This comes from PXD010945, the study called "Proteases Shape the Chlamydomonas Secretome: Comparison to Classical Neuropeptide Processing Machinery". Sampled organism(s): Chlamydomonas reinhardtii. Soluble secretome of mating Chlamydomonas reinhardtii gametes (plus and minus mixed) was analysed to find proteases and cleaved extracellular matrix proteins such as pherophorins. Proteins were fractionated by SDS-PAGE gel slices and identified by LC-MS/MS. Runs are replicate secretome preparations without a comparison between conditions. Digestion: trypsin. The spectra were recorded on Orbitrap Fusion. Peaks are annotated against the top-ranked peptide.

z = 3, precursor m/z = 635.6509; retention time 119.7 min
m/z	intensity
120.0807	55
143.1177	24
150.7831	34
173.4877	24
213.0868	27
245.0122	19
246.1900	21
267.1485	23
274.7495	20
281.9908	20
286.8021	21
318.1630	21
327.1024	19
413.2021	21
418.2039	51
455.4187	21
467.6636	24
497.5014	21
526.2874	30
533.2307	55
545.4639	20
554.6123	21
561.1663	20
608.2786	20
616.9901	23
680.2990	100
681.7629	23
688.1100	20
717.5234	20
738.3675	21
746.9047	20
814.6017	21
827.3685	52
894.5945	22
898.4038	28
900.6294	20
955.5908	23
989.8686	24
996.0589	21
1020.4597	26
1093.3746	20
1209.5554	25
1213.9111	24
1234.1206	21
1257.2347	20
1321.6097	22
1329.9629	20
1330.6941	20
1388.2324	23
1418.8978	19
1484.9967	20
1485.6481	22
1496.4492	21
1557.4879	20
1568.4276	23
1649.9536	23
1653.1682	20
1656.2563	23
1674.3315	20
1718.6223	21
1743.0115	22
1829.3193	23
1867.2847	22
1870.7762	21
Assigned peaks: 120.0807 = imm F, 143.1177 = a2, 413.2021 = int. LPSD, 418.2039 = y4, 526.2874 = int. PSDLL, 533.2307 = y5, 680.2990 = y6, 827.3685 = y7, 898.4038 = y8, 1209.5554 = y11
Candidates, best first:
#1 GLPSDLLPDVAFFDAGDR, 90%
Elemental formula: C86H129N21O28; Calculated monoisotopic mass: 1903.9316 Da; Explained intensity: 27%; Bond coverage: 6 of 17